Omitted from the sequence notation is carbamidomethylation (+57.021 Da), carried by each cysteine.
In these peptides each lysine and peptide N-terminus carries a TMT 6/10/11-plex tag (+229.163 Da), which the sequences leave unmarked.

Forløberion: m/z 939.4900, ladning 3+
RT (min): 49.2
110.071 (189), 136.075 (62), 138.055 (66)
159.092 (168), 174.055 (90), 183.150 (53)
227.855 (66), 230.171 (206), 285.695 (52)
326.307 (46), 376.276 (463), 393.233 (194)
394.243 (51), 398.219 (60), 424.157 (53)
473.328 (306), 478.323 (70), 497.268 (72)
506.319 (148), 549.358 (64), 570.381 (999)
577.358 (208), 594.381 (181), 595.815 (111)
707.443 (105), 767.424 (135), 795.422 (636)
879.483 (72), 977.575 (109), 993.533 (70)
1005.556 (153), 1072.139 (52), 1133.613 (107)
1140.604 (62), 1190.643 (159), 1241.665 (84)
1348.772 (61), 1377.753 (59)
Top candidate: YIAW(diox)PLQGWQATFGGGDHPPK (90%)
Calculated mass: 2815.4488 Da; Bond coverage: 15 of 20; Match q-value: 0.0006; Protein: Glutathione S-transferase class-mu 26 kDa isozyme (P08515); Protein positions: 198-218; Precursor neutral mass: 2815.448 Da; Residues the ladder does not order: P5-L6, W9-A11, G16-D17
Labelled peaks:
m/z 570.381: y3
m/z 795.422: b4
m/z 376.276: y1
m/z 473.328: y2
m/z 577.358: b3
m/z 230.171: tag ion
m/z 393.233: b1
m/z 110.071: immonium H
m/z 159.092: immonium W
m/z 1190.643: b8
m/z 1005.556: b6
m/z 506.319: b2
m/z 1133.613: b7
m/z 707.443: y4
m/z 1241.665: y10
m/z 879.483: y6
m/z 497.268: y8^2
m/z 478.323: a2
m/z 993.533: y8
m/z 549.358: a3
m/z 1140.604: y9
m/z 136.075: immonium Y
m/z 285.695: y3^2

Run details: organism=Homo sapiens. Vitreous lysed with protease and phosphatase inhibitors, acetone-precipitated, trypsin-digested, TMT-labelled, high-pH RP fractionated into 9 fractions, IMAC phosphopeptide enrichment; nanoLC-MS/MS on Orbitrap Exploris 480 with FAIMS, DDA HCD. Conditions of this sample: material: vitreous humor. For digestion, trypsin was used. Spectra were acquired by HCD fragmentation; the instrument was Orbitrap Exploris 480.